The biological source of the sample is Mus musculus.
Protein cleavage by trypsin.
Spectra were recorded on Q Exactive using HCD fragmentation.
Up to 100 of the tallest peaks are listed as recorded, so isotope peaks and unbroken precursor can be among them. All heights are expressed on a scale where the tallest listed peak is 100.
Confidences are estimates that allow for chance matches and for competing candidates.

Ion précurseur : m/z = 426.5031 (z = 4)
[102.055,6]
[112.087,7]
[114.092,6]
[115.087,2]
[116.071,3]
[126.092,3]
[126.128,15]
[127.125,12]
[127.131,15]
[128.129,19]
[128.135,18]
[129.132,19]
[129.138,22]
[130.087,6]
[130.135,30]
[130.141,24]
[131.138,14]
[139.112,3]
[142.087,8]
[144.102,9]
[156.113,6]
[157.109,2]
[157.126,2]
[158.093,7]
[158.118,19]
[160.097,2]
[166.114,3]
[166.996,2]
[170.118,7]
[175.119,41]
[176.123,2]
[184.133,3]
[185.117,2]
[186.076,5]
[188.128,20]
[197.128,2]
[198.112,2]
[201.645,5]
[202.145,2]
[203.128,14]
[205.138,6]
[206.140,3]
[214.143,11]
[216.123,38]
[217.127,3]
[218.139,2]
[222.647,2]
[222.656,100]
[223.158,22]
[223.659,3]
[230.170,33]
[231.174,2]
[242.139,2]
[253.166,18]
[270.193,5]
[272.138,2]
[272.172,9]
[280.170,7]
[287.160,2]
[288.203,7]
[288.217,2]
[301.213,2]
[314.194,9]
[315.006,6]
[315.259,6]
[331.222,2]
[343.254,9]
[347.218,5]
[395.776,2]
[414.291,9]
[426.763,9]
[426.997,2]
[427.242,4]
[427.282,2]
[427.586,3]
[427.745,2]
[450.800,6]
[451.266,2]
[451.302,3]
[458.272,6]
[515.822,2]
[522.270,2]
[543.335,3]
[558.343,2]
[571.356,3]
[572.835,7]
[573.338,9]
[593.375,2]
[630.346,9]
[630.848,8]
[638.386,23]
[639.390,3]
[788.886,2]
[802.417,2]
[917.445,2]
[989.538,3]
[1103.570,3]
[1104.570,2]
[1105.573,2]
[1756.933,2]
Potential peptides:
  [TMT6plex]-IAEK[TMT6plex]EDDLRR - 0.99
Modifications: a TMT 6/10/11-plex tag on the N-terminus and a TMT 6/10/11-plex tag on K4; Calculated monoisotopic mass: 1701.9779 Da; Precursor error: +3.1 ppm; Cleavages seen: 8 of 9; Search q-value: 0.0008; Protein's organism: Mus musculus
Assigned peaks: 102.06 is imm E | 112.09 is imm R-17 | 126.13 is reporter | 127.13 is reporter | 127.13 is reporter | 128.13 is reporter | 128.14 is reporter | 129.13 is reporter | 129.14 is reporter | 130.14 is reporter | 130.14 is reporter | 131.14 is reporter | 157.11 is y1-18 | 158.09 is y1-17 | 166.11 is y2^2+ | 175.12 is y1 | 176.12 is y1 isotope | 214.14 is y3-17^2+ | 222.66 is y3^2+ | 223.16 is y3^2+ isotope | 223.66 is y3^2+ 2nd isotope | 230.17 is tag ion | 231.17 is tag ion isotope | 280.17 is y4^2+ | 314.19 is y2-17 | 315.26 is a1 | 331.22 is y2 | 343.25 is b1 | 414.29 is b2 | 450.80 is b4^2+ | 451.30 is b4^2+ isotope | 543.34 is b3 | 558.34 is AEK[TMT6plex] internal | 572.84 is b6^2+ | 573.34 is b6^2+ isotope | 630.35 is b7^2+ | 630.85 is b7^2+ isotope